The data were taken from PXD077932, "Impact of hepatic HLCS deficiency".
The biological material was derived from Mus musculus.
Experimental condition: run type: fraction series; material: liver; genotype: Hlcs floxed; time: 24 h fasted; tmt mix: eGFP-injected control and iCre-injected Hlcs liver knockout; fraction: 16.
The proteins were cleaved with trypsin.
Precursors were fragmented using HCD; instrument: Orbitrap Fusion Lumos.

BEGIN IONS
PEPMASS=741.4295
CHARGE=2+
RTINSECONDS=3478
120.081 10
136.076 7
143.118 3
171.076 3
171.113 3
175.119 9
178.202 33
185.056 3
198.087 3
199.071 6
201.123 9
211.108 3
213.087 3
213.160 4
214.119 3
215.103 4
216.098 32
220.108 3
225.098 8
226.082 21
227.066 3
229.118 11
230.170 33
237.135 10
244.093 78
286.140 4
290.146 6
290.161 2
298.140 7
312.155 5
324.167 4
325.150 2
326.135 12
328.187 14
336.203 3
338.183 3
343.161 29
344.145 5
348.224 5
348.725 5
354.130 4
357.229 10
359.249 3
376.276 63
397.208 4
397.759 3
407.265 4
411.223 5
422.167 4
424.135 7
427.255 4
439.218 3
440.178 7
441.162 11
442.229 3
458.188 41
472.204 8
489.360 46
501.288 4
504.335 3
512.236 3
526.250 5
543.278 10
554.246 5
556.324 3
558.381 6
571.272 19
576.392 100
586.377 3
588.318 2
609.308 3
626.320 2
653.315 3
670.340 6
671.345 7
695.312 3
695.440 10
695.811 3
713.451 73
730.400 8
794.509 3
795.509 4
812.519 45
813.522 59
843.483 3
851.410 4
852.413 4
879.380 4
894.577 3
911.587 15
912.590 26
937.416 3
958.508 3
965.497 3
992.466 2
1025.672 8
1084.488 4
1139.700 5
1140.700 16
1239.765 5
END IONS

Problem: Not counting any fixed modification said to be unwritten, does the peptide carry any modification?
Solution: Modified: yes (a TMT 6/10/11-plex tag on K11).

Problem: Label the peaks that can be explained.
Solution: 576.392 = y3, 244.093 = b2, 713.451 = y4, 376.276 = y1, 489.360 = y2, 812.519 = y5, 458.188 = b4, 230.170 = cleaved tag, 216.098 = a2, 343.161 = b3, 226.082 = b2-H2O, 571.272 = b5, 911.587 = y6, 328.187 = int(VDL), 326.135 = b3-NH3, 441.162 = b4-NH3, 229.118 = int(EV), 237.135 = int(VH), 543.278 = a5, 695.440 = y4-H2O, 201.123 = int(SL), 225.098 = int(HS), 440.178 = b4-H2O, 558.381 = y3-H2O, 670.340 = b6, 554.246 = b5-NH3, 344.145 = int(EVD), 1139.700 = y8, 427.255 = int(VDLV), 215.103 = int(VD), 324.167 = int(VHS), 213.160 = int(LV), 336.203 = int(VVH), 653.315 = b6-NH3, 227.066 = b2-NH3, 338.183 = int(HSL), 397.759 = y5-H2O^2, 211.108 = int(EV-H2O), 359.249 = y1-NH3, 794.509 = y5-H2O, 325.150 = b3-H2O

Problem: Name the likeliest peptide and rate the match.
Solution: NEVDLVVHSLK[TMT6plex]
Confidence: very strong
Other possibilities: -

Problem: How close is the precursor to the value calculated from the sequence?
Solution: The calculated m/z equals 741.4299; accordingly, the error equals -0.5 ppm.

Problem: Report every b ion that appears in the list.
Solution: b2, b3, b4, b5 and b6.

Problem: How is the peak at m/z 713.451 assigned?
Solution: m/z 713.451 is identified as y4, representing the last 4 residues (HSLK), charge 1+.

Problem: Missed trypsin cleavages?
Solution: Count: 0.